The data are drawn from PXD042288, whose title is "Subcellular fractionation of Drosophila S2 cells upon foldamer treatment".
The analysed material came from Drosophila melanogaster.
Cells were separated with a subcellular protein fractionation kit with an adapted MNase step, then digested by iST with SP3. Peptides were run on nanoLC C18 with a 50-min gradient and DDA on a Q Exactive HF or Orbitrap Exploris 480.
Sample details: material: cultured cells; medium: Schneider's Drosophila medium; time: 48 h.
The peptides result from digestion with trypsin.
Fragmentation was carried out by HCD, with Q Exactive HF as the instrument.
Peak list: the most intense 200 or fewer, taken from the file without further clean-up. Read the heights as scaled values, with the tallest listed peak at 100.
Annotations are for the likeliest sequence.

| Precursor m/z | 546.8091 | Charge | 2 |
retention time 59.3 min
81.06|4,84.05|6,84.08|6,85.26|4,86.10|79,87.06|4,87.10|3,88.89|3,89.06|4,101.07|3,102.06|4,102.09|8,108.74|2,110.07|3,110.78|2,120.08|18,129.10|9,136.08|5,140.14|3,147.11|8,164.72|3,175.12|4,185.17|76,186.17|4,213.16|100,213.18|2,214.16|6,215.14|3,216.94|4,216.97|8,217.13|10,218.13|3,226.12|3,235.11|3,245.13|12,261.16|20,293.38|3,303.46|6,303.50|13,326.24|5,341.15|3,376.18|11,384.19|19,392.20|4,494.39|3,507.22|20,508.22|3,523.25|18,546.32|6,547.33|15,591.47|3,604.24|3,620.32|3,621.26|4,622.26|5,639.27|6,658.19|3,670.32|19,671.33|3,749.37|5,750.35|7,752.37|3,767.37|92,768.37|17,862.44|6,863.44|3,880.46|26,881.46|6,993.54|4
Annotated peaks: [(147.11, "y1 +K"), (261.16, "y2 +N"), (376.18, "y3 +D"), (523.25, "y4 +F"), (670.32, "y5 +F"), (767.37, "y6 +P"), (384.19, "y6²⁺"), (880.46, "y7 +L"), (993.54, "y8 +L"), (213.16, "b2 +VL"), (326.24, "b3 +L"), (129.10, "y1-H2O"), (749.37, "y6-H2O"), (750.35, "y6-NH3"), (862.44, "y7-H2O"), (185.17, "a2"), (217.13, "int. PF-CO"), (245.13, "int. PF"), (392.20, "int. PFF"), (507.22, "int. PFFD"), (84.08, "imm(K-NH3)"), (86.10, "imm(L/I)"), (87.06, "imm(N)"), (120.08, "imm(F)"), (87.10, "imm(L/I) iso1"), (186.17, "a2 iso1"), (214.16, "b2 iso1"), (671.33, "y5 iso1"), (768.37, "y6 iso1"), (863.44, "y7-H2O iso1"), (881.46, "y7 iso1")]
Top hit: VLLPFFDNK (very high, 99%)
Elemental formula: C54H81N11O13
Cleavages seen: 8 of 8
Measured neutral mass: 1091.604 Da
Order not fixed by the main ion series: none